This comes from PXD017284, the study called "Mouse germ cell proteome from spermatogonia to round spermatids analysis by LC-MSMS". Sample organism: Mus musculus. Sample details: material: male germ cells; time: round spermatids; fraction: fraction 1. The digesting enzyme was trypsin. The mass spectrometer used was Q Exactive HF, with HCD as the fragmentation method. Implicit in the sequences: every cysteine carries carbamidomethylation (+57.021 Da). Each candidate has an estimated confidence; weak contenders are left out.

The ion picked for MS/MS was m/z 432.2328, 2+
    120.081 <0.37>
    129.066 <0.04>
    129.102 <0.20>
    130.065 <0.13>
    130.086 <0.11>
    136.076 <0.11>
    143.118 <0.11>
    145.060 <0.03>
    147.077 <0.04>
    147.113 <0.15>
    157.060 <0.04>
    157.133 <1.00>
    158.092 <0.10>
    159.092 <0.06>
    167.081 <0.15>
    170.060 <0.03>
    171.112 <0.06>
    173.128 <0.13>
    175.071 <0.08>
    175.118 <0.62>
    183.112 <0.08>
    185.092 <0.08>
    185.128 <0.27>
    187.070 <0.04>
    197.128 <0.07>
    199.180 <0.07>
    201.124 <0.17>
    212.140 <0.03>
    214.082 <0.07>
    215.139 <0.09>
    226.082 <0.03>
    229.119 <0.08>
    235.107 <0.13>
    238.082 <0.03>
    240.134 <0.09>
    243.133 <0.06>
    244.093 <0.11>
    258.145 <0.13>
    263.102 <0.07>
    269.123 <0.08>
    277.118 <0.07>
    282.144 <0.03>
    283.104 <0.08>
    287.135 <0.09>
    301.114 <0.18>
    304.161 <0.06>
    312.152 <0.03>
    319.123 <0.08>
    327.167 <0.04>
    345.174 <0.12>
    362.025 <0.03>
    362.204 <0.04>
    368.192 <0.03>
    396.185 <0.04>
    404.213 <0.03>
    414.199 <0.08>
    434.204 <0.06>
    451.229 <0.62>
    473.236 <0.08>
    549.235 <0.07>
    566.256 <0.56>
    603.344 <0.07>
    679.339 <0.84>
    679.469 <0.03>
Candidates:
  ALLDFER [near certain, 99%]
Mods: none
Chemical formula: C39H62N10O12
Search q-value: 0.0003
Organism: Mus musculus
Precursor neutral mass: 862.451 Da
Residues whose order the peaks leave open: A1-L2
Ion assignments: a2 157.133, y5 679.339, y1 175.118, y3 451.229, y4 566.256, immonium F 120.081, b2 185.128, internal-LD-CO 201.124, internal-DF-CO 235.107, y1-NH3 158.092, y2-NH3 287.135, internal-LD 229.119, internal-FE 277.118, internal-DF 263.102, y4-NH3 549.235, y2 304.161, y3-NH3 434.204